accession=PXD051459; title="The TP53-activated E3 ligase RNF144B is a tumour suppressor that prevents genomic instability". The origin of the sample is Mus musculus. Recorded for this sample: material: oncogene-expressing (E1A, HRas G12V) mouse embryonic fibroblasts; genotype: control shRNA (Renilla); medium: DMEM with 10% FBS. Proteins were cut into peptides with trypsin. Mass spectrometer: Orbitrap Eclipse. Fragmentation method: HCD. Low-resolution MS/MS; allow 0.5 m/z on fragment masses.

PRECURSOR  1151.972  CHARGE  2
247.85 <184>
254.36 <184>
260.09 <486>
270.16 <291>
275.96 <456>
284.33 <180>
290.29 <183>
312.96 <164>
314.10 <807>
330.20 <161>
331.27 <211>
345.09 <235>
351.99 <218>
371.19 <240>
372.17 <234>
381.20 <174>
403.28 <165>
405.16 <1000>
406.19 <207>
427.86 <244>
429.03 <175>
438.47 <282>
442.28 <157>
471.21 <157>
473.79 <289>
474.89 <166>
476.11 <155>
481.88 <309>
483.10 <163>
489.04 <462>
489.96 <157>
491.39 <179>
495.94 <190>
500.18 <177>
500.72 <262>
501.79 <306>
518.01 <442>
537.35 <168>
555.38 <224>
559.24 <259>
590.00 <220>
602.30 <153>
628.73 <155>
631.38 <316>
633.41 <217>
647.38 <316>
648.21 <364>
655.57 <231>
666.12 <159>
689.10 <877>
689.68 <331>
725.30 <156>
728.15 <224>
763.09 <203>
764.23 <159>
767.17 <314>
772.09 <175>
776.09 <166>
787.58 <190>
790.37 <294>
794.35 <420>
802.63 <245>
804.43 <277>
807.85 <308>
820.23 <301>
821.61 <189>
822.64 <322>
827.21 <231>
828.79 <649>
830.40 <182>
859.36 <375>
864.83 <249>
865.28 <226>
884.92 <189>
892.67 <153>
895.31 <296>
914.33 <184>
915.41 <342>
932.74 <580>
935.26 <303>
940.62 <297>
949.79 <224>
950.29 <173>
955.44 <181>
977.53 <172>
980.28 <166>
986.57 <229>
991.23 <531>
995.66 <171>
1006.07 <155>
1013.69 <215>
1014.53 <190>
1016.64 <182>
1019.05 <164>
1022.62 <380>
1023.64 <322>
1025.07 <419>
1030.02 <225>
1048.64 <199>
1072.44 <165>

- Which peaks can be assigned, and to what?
  260.09 [y2], 689.10 [y6], 804.43 [y7], 828.79 [y14(2+)], 275.96 [b2], 405.16 [b3], 647.38 [b5], 807.85 [b13(2+)], 247.85 [a2], 500.18 [b4-H2O or y4-H2O], 518.01 [b4 or y4], 406.19 [b3 isotope]

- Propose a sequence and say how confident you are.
  DC(cam)ELENQETHDQDGNEELK, 0.99

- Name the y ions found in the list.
  y2, y6, y7 and y14.

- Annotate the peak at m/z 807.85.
  The ion at m/z 807.85 is b13(2+), corresponding to the first 13 residues (DCELENQETHDQD), charge 2+.